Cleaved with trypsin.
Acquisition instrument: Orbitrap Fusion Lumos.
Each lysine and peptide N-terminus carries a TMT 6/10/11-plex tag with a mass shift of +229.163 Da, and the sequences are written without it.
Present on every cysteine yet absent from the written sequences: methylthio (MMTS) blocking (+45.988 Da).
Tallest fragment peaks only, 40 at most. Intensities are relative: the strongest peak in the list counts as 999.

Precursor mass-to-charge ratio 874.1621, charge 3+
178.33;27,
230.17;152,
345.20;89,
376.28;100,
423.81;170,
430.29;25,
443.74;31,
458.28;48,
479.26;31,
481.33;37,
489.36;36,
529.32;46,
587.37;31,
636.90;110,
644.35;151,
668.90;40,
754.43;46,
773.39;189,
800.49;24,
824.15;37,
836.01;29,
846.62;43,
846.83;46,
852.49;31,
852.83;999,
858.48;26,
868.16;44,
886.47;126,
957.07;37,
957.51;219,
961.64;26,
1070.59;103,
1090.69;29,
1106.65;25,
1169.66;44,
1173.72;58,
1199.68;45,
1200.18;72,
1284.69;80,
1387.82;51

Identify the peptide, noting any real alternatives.
DLADELALVDVM[Oxidation]EDKLK [99%]

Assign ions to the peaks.
whole tag at 230.17; b_1+ at 345.20; y_1+ at 376.28; y_3++ at 423.81; a_2+ at 430.29; b_2+ at 458.28; y_4++ at 481.33; y_2+ at 489.36; b_3+ at 529.32; y_7-CH4SO++ at 636.90; b_4+ at 644.35; y_7++ at 668.90; b_5+ at 773.39; y_3+ at 846.62; precursor-CH4SO+++ at 852.83; a_6+ at 858.48; precursor-H2O+++ at 868.16; b_6+ at 886.47; b_7+ at 957.51; y_4+ at 961.64; b_8+ at 1070.59; y_5+ at 1090.69; b_9+ at 1169.66; y_6-CH4SO+ at 1173.72; b_10+ at 1284.69; y_8-CH4SO+ at 1387.82

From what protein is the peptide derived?
L-lactate dehydrogenase A chain (Ldha, P06151), residues 43 to 59.

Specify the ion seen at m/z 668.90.
Ion: y_7++. m/z: 668.90. Corresponds to the last 7 residues (VMEDKLK), charge 2+.